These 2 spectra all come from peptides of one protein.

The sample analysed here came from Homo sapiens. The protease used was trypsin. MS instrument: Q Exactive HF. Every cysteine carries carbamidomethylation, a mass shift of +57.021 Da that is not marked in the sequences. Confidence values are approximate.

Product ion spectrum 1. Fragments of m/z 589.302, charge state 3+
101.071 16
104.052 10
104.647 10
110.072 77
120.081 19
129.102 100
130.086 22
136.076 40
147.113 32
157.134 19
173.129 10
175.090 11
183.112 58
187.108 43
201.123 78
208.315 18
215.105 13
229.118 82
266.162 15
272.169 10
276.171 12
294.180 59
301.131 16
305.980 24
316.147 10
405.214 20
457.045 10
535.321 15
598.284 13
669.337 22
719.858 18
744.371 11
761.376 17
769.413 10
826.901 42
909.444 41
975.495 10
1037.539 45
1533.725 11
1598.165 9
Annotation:
147.113	y(1)
294.180	y(2)
535.321	y(4)
909.444	y(7)
1037.539	y(8)
669.337	y(10)²⁺
719.858	y(11)²⁺
826.901	y(13)²⁺
229.118	b(2)
129.102	y(1)-H2O
130.086	y(1)-NH3
276.171	y(2)-H2O
405.214	y(3)-NH3
201.123	a(2)
301.131	int YH
316.147	int DVT
101.071	imm Q
104.052	imm M
110.072	imm H
120.081	imm F
136.076	imm Y
Sequences that fit:
- LDVTYHKNEMLQFK 99%

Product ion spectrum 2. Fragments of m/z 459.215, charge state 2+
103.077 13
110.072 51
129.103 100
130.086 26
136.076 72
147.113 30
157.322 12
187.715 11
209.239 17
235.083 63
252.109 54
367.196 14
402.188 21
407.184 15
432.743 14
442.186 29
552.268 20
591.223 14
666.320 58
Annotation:
147.113	y(1)
367.196	y(3)
552.268	y(5)
666.320	y(6)
402.188	y(7)²⁺
252.109	b(2)
129.103	y(1)-H2O
130.086	y(1)-NH3
235.083	b(2)-NH3
591.223	b(6)-NH3
110.072	imm H
136.076	imm Y
Sequences that fit:
- NHNGQGYK 99%

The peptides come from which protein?
Maltase-glucoamylase (MGAM, O43451).